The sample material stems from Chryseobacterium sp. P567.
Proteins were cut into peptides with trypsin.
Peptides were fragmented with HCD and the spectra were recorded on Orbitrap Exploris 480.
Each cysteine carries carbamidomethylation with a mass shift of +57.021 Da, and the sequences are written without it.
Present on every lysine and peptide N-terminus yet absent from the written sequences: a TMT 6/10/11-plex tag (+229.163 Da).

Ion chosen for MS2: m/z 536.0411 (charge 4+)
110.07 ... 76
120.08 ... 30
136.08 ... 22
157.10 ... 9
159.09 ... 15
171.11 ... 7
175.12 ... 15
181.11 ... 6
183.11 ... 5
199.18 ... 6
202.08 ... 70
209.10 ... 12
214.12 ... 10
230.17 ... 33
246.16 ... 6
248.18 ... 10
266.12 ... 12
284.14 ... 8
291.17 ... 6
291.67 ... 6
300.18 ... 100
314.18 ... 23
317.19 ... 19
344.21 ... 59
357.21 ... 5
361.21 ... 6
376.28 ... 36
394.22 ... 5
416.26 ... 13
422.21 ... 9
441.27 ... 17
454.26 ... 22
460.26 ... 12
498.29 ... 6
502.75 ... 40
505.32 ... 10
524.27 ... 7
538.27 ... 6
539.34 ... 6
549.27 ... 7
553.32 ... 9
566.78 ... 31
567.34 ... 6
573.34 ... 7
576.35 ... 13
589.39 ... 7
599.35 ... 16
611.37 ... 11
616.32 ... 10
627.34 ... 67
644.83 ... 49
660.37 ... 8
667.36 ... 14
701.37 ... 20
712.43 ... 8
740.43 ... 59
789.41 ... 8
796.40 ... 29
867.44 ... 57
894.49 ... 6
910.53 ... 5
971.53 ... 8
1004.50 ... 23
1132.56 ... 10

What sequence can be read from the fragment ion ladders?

The precursor sits at m/z 536.0411 with charge 4+, so the neutral mass is 2140.135 Da.

y series (read from the C-terminus; start 19.018, water plus a proton):
y1 175.12: +156.10 = R
y2 246.16: +71.04 = A
y3 317.19: +71.03 = A
y4 416.26: +99.07 = V
y5 553.32: +137.06 = H
y6 667.36: +114.04 = N
y7 796.40: +129.04 = E
y8 867.44: +71.04 = A
y9 1004.50: +137.06 = H
y ion 1132.56: +128.06 = a gap (could be Q, or A + G, in either order)
Last y ion to MH+: 1008.58 = a stretch of undetermined residues

Beginning at a proton (1.007), read the b ions from the N-terminus:
b1 344.21: +343.20 = N with the terminal +229.16
b2 441.27: +97.06 = P
b3 627.34: +186.07 = W
b4 740.43: +113.09 = L/I
b6 910.53: +170.10 = a gap (could be A + V, or G + L/I, in either order)

Across the two ladders, b 910.53 to the complement of y 1132.56: 99.06 = V

The steps fix NPWL<gap 170.10>V<gap 128.06>HAENHVAAR, where a mass stands for residues that they leave open. I and L are not distinguished.

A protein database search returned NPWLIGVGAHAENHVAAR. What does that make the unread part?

170.10 Da is IG, whose residues add up to 170.106.
128.06 Da is GA, whose residues add up to 128.059.
The peptide's calculated mass is 2140.149 Da.

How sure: 90%
Identified fragments: 110.07: imm H; 627.34: b3; 740.43: b4; 344.21: b1; 867.44: y8; 644.83: y13++; 502.75: y9++; 230.17: whole tag; 566.78: y11++; 796.40: y7; 1004.50: y9; 701.37: y14++; 317.19: y3; 441.27: b2; 599.35: a3; 175.12: y1; 159.09: imm W; 667.36: y6; 416.26: y4; 209.10: internal AH; 266.12: internal GAH; 616.32: y12++; 1132.56: y11; 214.12: internal GVG; 422.21: internal NHVA; 553.32: y5; 157.10: internal GV; 284.14: internal PW; 712.43: a4; 171.11: internal IG; 181.11: internal AH-CO; 538.27: y10++; 246.16: y2; 910.53: b6